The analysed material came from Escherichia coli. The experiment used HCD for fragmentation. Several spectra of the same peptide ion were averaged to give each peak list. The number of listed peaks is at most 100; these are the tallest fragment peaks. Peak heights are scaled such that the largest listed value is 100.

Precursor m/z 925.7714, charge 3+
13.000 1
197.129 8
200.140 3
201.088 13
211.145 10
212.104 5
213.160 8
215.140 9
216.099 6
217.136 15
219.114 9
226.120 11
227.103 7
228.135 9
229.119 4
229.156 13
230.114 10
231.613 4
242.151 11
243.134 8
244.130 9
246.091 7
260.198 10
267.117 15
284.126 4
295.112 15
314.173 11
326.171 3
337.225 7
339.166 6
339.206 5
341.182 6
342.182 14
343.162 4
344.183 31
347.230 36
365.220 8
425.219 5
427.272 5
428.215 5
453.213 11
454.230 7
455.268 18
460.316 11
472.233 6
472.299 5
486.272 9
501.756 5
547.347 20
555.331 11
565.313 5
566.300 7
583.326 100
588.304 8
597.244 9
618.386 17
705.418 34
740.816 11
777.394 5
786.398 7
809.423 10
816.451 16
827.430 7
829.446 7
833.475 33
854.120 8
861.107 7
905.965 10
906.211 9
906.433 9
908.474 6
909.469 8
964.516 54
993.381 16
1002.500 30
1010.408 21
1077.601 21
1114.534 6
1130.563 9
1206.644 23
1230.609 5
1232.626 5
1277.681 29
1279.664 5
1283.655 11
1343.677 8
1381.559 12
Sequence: YMMDQNNIGSGSTVAELMQSASISLK (secure)
Monoisotopic mass: 2774.2925 Da
Intensity explained: 38%
Bond coverage: 13 of 25
Peak labels: 260.198 (y2) | 267.117 (a2) | 295.112 (b2) | 314.173 (int. AEL) | 342.182 (int. NNI) | 347.230 (y3) | 460.316 (y4) | 547.347 (y5) | 618.386 (y6) | 705.418 (y7) | 816.451 (y8-17) | 833.475 (y8) | 964.516 (y9) | 993.381 (b8-17) | 1010.408 (b8) | 1077.601 (y10) | 1206.644 (y11) | 1277.681 (y12) | 1381.559 (b13-18)